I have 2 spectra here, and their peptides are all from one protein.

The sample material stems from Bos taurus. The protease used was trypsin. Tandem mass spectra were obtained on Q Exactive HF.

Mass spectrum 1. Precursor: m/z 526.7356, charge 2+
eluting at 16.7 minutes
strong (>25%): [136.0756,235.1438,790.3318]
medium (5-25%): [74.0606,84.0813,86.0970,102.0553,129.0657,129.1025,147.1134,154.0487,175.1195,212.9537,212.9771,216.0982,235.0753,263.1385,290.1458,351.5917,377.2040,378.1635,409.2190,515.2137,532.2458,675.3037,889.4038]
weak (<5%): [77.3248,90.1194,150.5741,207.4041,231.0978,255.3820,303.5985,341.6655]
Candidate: YVDE(+14.02)NQDR
Assignment confidence: 90%
Ion assignments: a2 at 235.1438; Y immonium at 136.0756; y6 at 790.3318; y1 at 175.1195; y5 at 675.3037; b2 at 263.1385; y4 at 532.2458; y7 at 889.4038; y2 at 290.1458; b3 at 378.1635

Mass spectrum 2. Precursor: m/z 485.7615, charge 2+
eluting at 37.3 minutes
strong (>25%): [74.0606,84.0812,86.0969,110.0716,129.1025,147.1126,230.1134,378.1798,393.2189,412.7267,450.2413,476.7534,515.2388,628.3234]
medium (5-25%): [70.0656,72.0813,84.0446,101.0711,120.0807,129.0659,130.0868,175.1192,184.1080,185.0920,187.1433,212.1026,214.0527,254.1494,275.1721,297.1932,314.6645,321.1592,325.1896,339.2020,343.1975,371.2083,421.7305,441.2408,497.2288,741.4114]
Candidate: AGTLLHGC(+71.04)K
Assignment confidence: 99%
Ion assignments: L/I immonium at 86.0969; y4 at 515.2388; y3 at 378.1798; y1 at 147.1126; y5 at 628.3234; y1-18 at 129.1025; b3 at 230.1134; K-17 immonium at 84.0812; H immonium at 110.0716; T immonium at 74.0606; p-18^2 at 476.7534; y7-18^2 at 412.7267; y8^2 at 450.2413; y7^2 at 421.7305; b2 at 129.0659; y1-17 at 130.0868; y8-18^2 at 441.2408; y6 at 741.4114; a2 at 101.0711; b3-18 at 212.1026; y2 at 321.1592; y6^2 at 371.2083; b4-18 at 325.1896; b4 at 343.1975; y5^2 at 314.6645; y4-18 at 497.2288

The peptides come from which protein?
Cytosolic non-specific dipeptidase (CNDP2, Q3ZC84).

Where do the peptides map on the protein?
YVDENQDR (10-17), AGTLLHGCK (293-301).

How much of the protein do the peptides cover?
4% coverage, from 17 of 475 residues.